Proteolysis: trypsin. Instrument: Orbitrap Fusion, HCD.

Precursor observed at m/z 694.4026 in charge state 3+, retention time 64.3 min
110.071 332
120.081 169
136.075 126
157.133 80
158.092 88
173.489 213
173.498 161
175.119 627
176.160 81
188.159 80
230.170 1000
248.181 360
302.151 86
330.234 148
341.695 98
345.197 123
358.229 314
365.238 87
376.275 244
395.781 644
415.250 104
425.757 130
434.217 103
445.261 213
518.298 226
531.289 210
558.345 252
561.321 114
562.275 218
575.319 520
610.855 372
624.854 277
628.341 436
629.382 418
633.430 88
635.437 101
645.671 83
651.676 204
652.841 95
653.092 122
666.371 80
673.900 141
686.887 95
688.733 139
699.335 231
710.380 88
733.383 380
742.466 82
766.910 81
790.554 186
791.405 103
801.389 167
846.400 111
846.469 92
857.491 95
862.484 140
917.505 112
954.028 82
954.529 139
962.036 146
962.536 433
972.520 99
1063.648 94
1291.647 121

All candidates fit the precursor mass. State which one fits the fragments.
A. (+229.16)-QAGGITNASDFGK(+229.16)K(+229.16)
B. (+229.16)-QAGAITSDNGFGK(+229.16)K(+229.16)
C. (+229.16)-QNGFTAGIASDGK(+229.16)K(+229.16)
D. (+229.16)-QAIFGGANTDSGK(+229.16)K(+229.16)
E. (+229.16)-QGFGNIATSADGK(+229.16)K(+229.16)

Choose E, (+229.16)-QGFGNIATSADGK(+229.16)K(+229.16).

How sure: 0.99
Matched peaks: 120.081 F immonium | 230.170 intact tag | 330.234 a1 | 358.229 b1 | 376.275 y1 | 395.781 y3^2+ | 415.250 b2 | 688.733 precursor-NH3^3+ | 733.383 b5 | 790.554 y3 | 846.469 b6 | 862.484 y13^2+ | 917.505 b7 | 1063.648 y6 | 1291.647 b11